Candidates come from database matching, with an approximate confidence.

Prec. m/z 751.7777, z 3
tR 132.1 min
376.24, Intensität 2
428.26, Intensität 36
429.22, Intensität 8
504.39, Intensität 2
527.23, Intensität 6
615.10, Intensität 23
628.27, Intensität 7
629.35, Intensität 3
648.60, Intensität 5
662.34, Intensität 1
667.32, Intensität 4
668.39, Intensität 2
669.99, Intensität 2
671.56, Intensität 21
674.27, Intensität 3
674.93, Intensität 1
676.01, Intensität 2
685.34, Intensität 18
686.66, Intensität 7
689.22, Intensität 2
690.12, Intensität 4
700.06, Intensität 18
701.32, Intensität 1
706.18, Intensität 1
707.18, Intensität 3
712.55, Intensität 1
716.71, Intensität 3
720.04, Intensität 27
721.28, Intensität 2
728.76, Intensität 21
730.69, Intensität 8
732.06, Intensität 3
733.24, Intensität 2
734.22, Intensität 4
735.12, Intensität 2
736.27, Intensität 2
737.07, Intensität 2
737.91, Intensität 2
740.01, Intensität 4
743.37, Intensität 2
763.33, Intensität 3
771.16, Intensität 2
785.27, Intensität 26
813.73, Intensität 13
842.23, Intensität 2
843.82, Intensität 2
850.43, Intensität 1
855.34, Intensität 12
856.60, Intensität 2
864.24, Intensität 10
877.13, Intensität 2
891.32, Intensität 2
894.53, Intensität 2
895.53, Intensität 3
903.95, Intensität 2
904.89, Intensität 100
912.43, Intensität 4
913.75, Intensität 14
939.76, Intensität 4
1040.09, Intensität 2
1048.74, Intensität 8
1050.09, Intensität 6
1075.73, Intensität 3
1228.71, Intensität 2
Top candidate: [TMT6plex]-LPLQDVYK[Acetyl]IGGIGTVPVGR, confident, 99%
Modifications: a TMT 6/10/11-plex tag on the N-terminus and acetylation on K8; Elemental formula: C101[13C]4H174N25[15N]O28; Calculated monoisotopic mass: 2252.3095 Da; Mass error: +0.8 ppm; Explained intensity: 69%; Backbone bonds with an ion: 9 of 18; Stretches of unproven order: L1-V6, Y7-K8, P16-R19
What each peak is: 428.26 (y4 or y9^2+); 527.23 (y5); 615.10 (b8^2+); 628.27 (y6); 629.35 (y6 iso1); 667.32 (y7-H2O); 668.39 (y7-H2O iso1); 671.56 (b9^2+); 685.34 (y7); 700.06 (b10^2+); 728.76 (b11^2+); 785.27 (b12^2+); 813.73 (b13^2+); 855.34 (y9); 864.24 (b14^2+); 895.53 (b6); 904.89 (b15-NH3^2+ or b15-H2O^2+); 912.43 (y10); 913.75 (b15^2+)

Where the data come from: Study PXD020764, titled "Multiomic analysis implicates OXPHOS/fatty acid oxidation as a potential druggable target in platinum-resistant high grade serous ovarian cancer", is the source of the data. The sample comes from Homo sapiens. Conditions of this sample: material: cells; health: high grade serous ovarian cancer; extract: acetyl-lysine peptide enrichment (acetylome); multiplexed conditions: cell line pairs (platinum-sensitive and resistant), carboplatin 8 h, 24 h or vehicle, plus bridge channel. Digest: trypsin. Fragmentation was carried out by CID, with Orbitrap Fusion as the instrument. MS2 resolution: low (0.5 m/z tolerance).